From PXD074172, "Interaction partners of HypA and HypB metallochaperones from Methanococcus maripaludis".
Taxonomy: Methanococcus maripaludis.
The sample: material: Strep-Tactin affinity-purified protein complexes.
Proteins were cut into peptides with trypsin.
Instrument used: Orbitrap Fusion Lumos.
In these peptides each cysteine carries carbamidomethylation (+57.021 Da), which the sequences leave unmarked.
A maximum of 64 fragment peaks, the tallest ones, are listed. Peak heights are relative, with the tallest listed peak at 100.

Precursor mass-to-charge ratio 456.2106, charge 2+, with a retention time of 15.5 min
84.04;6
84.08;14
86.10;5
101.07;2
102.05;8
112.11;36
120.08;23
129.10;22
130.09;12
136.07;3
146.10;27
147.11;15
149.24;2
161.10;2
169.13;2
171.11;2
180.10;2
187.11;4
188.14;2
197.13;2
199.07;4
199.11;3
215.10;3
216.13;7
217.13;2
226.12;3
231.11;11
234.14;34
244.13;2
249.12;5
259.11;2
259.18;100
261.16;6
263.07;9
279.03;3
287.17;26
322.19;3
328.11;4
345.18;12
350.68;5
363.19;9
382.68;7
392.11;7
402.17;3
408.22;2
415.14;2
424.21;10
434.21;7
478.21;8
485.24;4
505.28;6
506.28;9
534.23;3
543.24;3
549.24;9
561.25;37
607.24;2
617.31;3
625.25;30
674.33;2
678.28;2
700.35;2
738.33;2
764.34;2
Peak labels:
147.11: y1
234.14: y2
363.19: y3
478.21: y4
625.25: y5
738.33: y6
287.17: b2
434.21: b3
549.24: b4
678.28: b5
129.10: y1-H2O
130.09: y1-NH3
216.13: y2-H2O
345.18: y3-H2O
561.25: y5-CH4SO
607.24: y5-H2O
674.33: y6-CH4SO
485.24: b4-CH4SO
146.10: a1
259.18: a2
424.21: precursor-CH4SO++
263.07: internal M(+15.99)D
392.11: internal M(+15.99)DE
84.04: E-H2O immonium
84.08: K-NH3 immonium
86.10: L/I immonium
102.05: E immonium
120.08: F immonium
Likeliest peptide: (+26.02)-FLM(+15.99)DESK
Chance of being right: 80%
Not ruled out: -
Precursor neutral mass: 910.407 Da